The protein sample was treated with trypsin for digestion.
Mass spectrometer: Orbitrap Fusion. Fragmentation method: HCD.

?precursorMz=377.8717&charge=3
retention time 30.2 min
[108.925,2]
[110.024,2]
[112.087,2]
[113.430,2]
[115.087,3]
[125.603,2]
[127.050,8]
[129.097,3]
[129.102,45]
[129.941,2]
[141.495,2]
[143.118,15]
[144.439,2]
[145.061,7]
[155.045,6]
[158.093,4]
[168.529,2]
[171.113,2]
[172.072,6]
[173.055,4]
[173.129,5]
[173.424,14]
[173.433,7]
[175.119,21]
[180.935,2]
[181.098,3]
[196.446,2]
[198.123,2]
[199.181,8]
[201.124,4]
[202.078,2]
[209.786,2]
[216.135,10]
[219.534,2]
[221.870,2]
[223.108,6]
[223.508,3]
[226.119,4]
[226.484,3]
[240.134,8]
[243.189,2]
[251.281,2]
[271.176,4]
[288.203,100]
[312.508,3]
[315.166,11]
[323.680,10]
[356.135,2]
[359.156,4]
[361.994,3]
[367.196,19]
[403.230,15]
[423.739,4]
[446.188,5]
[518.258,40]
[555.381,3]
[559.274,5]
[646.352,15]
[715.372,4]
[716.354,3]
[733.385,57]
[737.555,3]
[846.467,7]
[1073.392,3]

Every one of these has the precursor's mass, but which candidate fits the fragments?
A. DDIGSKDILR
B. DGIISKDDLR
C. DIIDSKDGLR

DGIISKDDLR, listed as B. b and y ions that find a matching peak: 2 for A, 11 for B and 2 for C.

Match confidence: 99%
Peak annotations: 112.087 immonium R-NH3, 143.118 int(GI-CO), 145.061 a2, 155.045 b2-H2O, 158.093 y1-NH3, 171.113 int(GI), 173.055 b2, 173.129 int(IS-CO), 175.119 y1, 198.123 int(SK-H2O), 201.124 int(IS), 216.135 int(SK), 271.176 y2-NH3, 288.203 y2, 315.166 y5-NH3^2, 323.680 y5^2, 359.156 int(KDD), 367.196 y6^2, 403.230 y3, 423.739 y7^2, 446.188 int(SKDD), 518.258 y4, 646.352 y5, 715.372 y6-H2O, 716.354 y6-NH3, 733.385 y6, 846.467 y7